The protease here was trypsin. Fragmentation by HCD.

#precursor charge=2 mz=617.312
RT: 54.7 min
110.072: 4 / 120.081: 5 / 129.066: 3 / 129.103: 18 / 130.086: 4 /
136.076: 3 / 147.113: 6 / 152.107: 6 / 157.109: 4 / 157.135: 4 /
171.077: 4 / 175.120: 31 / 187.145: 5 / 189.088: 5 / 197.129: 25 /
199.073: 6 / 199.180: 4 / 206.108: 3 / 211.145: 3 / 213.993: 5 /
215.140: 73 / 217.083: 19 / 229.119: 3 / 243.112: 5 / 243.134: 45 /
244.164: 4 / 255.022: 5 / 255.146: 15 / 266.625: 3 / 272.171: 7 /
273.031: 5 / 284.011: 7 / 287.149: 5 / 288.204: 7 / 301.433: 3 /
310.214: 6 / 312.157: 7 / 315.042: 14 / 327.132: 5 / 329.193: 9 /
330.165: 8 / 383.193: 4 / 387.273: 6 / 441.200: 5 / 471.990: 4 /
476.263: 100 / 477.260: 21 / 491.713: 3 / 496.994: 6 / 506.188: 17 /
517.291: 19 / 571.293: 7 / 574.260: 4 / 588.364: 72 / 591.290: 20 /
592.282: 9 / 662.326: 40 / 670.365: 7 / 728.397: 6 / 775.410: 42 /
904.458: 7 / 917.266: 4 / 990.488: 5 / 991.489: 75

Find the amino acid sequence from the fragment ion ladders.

The precursor, m/z 617.312 with charge state 2+, has neutral mass 1232.609 Da.

y series, read from the C-terminus, starting from water plus a proton (19.018):
y1 175.120: +156.102 = R
y2 272.171: +97.051 = P
y3 329.193: +57.022 = G
y4 476.263: +147.070 = F
y5 591.290: +115.027 = tentatively D
y6 662.326: +71.036 = A
y7 775.410: +113.084 = L/I
y8 904.458: +129.048 = E
y9 991.489: +87.031 = S
From the last y ion up to MH+: 242.13 = maybe E + L/I, or K + N; order not shown

Start at 1.007 (a proton) and follow the b series from the N-terminus:
b2 243.134: +242.127 = maybe E + L/I, or K + N; order not shown
b3 330.165: +87.031 = S

These steps get as far as <gap 242.127>SELA<gap 115.027>FGPR, leaving the gaps open. Leu and Ile weigh the same, so both are written L.

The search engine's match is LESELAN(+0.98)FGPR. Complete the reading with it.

Gap 242.127 -> LE (242.127)
Gap 115.027 -> N(+0.98) (115.027)
The peptide's calculated mass is 1232.604 Da.

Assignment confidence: 0.99
Labelled peaks: 120.081 = immonium F | 157.109 = y1-H2O+ | 175.120 = y1+ | 189.088 = internal ES-CO | 199.073 = internal ES-H2O | 215.140 = a2+ | 217.083 = internal ES | 243.134 = b2+ | 255.146 = y2-NH3+ | 272.171 = y2+ | 312.157 = b3-H2O+ | 329.193 = y3+ | 330.165 = b3+ | 441.200 = b4-H2O+ | 476.263 = y4+ | 574.260 = y5-NH3+ | 591.290 = y5+ | 662.326 = y6+ | 775.410 = y7+ | 904.458 = y8+ | 991.489 = y9+